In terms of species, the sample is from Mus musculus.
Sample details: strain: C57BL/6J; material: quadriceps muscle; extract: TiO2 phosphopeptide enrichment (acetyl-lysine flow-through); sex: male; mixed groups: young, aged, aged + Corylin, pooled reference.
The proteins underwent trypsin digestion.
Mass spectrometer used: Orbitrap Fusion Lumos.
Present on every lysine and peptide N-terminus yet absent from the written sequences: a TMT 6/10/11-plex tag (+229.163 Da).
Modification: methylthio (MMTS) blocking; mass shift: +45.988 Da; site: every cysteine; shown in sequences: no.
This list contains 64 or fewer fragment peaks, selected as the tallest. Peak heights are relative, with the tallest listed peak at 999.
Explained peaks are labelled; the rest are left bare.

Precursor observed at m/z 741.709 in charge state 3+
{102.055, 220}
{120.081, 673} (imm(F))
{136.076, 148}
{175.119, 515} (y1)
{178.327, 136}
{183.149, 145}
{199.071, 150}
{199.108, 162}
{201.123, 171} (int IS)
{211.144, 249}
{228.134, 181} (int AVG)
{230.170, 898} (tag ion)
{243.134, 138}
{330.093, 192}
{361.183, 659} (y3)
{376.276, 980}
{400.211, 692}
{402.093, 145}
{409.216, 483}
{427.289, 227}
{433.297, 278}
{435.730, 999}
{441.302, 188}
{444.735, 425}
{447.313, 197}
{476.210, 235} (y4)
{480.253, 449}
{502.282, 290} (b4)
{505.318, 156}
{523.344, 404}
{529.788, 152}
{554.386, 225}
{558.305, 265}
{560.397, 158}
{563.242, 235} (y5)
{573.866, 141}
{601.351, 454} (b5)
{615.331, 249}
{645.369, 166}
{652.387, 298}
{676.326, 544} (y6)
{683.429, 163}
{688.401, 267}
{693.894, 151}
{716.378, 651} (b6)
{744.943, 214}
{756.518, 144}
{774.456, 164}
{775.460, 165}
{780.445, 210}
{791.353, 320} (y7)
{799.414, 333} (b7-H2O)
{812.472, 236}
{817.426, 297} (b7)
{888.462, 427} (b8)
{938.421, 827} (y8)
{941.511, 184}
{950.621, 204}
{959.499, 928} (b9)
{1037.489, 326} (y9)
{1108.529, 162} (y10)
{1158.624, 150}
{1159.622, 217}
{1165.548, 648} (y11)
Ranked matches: {"GTGGVDTAAVGAVFDISN[Deamidated]ADR": "99%"}
Elemental formula: C91[13C]4H152N25[15N]O35
Explained intensity: 46%
Measured neutral mass: 2222.105 Da
Residues whose order the peaks leave open: G1-G4, A19-D20